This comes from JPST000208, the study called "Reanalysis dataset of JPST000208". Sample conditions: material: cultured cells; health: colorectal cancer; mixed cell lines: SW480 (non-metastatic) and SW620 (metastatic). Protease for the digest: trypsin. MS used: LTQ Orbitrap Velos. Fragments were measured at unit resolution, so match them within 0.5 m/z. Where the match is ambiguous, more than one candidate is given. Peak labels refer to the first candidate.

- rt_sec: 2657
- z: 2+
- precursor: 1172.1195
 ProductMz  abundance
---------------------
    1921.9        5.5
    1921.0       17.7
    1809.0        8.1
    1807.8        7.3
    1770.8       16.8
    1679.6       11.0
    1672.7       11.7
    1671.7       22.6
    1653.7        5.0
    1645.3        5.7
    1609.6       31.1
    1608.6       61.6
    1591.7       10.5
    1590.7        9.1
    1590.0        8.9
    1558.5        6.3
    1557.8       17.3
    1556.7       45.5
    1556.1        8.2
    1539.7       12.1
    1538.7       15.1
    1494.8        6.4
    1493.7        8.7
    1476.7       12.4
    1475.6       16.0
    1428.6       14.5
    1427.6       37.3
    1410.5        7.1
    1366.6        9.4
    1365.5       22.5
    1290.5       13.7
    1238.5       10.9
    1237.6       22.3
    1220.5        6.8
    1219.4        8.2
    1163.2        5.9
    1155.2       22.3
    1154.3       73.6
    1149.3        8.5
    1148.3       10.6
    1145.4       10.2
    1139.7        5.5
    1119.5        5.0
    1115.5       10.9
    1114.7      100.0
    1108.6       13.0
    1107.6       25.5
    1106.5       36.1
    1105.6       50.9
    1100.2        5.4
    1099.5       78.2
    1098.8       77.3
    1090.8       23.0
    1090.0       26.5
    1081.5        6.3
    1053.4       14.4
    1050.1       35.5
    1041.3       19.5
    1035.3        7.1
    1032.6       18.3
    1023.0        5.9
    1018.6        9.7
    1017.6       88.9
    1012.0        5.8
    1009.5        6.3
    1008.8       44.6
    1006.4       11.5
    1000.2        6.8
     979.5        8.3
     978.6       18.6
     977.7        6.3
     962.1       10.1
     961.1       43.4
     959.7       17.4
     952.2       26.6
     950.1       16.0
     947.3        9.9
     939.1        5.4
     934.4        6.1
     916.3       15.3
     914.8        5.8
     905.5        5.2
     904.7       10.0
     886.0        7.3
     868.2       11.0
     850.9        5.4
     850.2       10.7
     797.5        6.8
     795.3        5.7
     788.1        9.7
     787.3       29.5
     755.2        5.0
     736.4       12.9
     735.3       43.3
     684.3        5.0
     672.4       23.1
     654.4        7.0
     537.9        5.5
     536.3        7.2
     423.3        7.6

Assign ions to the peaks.
423.3 (y3), 536.3 (y4), 735.3 (y6), 850.2 (y7), 1106.5 (y9), 1290.5 (y11), 1427.6 (y12), 1556.7 (y13), 1671.7 (y14), 1770.8 (y15), 886.0 (y15²⁺), 950.1 (y16²⁺), 1006.4 (y17²⁺), 1050.1 (y18²⁺), 1114.7 (y19²⁺), 787.3 (b7), 916.3 (b8), 1053.4 (b9), 1237.6 (b11), 1365.5 (b12), 1493.7 (b13), 1608.6 (b14), 1679.6 (b15), 1807.8 (b16), 1921.0 (b17), 961.1 (b17²⁺), 1017.6 (b18²⁺), 1538.7 (y13-H2O), 1653.7 (y14-H2O), 1105.6 (y19-H2O²⁺), 1035.3 (b9-H2O), 1219.4 (b11-H2O), 1475.6 (b13-H2O), 1163.2 (p-H2O²⁺), 736.4 (y6 isotope), 788.1 (b7 isotope), 1107.6 (y9 isotope), 1238.5 (b11 isotope), 1366.6 (b12 isotope), 1428.6 (y12 isotope), 1476.7 (b13-H2O isotope), 1494.8 (b13 isotope), 1557.8 (y13 isotope), 1609.6 (b14 isotope), 1672.7 (y14 isotope), 1921.9 (b17 isotope)

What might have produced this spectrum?
DESLKVDEHLAKQDAQILYK
Match probability: 0.99

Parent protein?
Annexin A3 (ANXA3, P12429), residues 165 to 184.

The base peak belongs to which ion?
Ion y19²⁺ is the peak at m/z 1114.7: the last 19 residues (ESLKVDEHLAKQDAQILYK), charge 2+.